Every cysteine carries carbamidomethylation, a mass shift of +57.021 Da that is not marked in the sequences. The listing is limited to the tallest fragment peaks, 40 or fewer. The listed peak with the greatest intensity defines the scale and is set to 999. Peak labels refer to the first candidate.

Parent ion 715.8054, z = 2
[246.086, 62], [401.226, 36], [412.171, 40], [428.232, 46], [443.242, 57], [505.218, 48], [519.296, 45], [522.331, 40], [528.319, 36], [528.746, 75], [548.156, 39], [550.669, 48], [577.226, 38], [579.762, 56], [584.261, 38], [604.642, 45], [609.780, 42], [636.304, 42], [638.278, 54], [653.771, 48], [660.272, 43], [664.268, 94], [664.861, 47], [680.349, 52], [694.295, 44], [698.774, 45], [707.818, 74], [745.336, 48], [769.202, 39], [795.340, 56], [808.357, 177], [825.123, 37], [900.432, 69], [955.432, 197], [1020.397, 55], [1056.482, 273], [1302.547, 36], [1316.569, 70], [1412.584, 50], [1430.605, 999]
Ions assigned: [(246.09, "b2"), (519.30, "y4"), (528.75, "y8++"), (584.26, "y9-H2O++"), (808.36, "y6"), (955.43, "y7"), (1056.48, "y8"), (1316.57, "y10"), (1430.61, "prec")]
Candidates:
* NMETFCEESRK	0.99
PTMs: only the fixed ones
Monoisotopic mass: 1429.5966 Da
Backbone bonds with an ion: 6 of 10
Taxon: Mus musculus

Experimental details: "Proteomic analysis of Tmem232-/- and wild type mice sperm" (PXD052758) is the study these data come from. organism=Mus musculus. Sample details: material: sperm from caudal epididymis; time: 8 weeks old; multiplexed genotypes: Tmem232 knockout and wild type. Proteins were digested with trypsin. Measurements were performed with timsTOF Pro as the instrument. Note that fragments of known charge are reported as if singly charged.